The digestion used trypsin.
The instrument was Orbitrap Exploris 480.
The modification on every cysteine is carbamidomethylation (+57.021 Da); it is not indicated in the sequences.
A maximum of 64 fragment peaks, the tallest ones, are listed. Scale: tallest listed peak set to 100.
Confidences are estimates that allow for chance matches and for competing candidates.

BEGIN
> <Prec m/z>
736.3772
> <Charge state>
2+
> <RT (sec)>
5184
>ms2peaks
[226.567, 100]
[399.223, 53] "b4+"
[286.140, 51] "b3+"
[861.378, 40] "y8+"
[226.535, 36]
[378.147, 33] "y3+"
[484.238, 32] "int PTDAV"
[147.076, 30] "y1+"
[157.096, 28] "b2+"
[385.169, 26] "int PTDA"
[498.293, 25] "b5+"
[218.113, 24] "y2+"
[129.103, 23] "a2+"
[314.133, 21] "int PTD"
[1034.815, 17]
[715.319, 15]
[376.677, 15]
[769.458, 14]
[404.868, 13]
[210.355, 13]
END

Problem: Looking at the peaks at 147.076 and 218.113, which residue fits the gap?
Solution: The spacing of 71.037 matches alanine (A), whose residue mass is 71.037.

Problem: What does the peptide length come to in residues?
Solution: Its length is 14 residues.

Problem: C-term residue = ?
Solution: Q, that is, glutamine.

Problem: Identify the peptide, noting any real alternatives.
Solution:
* GVELVIPTDAVCAQ (confidence 99%)

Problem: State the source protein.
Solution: Phosphoglycerate kinase (pgk, A0A7V4KCE6, Fervidobacterium pennivorans), residues 257 to 270; number of other genes with the same peptide: 1.

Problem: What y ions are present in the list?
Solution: y1, y2, y3 and y8.

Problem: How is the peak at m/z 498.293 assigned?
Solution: m/z 498.293 is labelled b5+, which refers to the first 5 residues (GVELV), charge 1+.